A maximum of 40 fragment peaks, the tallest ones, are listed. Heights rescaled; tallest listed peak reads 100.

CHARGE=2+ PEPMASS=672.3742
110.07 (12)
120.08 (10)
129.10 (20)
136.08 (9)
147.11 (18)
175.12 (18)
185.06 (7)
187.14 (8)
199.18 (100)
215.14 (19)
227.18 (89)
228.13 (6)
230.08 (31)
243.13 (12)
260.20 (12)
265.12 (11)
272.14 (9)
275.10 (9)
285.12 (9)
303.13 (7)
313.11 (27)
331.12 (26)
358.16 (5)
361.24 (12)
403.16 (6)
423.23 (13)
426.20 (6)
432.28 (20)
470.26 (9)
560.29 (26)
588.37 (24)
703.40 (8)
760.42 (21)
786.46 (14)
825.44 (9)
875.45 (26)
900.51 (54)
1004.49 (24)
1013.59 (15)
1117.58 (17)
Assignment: ILIEDGN[Deamidated]GVATLK - confident, 99%
Molecular formula: C59H102N14O21
Monoisotopic mass: 1342.7344 Da
Precursor mass error: -0.4 ppm
Matched intensity: 61%
Backbone bonds with an ion: 10 of 12
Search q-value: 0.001
Protein: Complement C3 (C3, A0A8C0NYP3)
Protein positions: 340-352
Protein's organism: Canis lupus
Neutral mass: 1342.734 Da
Stretches of unproven order: G8-V9
Assigned peaks: 147.11 = y1+, 260.20 = y2+, 361.24 = y3+, 432.28 = y4+, 588.37 = y6+, 703.40 = y7+, 760.42 = y8+, 875.45 = y9+, 1004.49 = y10+, 1117.58 = y11+, 227.18 = b2+, 129.10 = y1-H2O+, 199.18 = a2+, 187.14 = TL-CO internal, 215.14 = TL internal, 228.13 = GVA internal, 230.08 = GN[Deamidated]G internal, 243.13 = IE internal, 358.16 = IED internal

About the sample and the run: Organism: Canis lupus familiaris. Conditions of this sample: strain: adipose-derived mesenchymal stem cells; material: secretome (conditioned culture medium); health: healthy donor; medium: serum-free DMEM low glucose, 48 h; extract: TCA/deoxycholate protein precipitation, trypsin digest. Proteins were subjected to digestion with trypsin. Measured on Q Exactive Plus.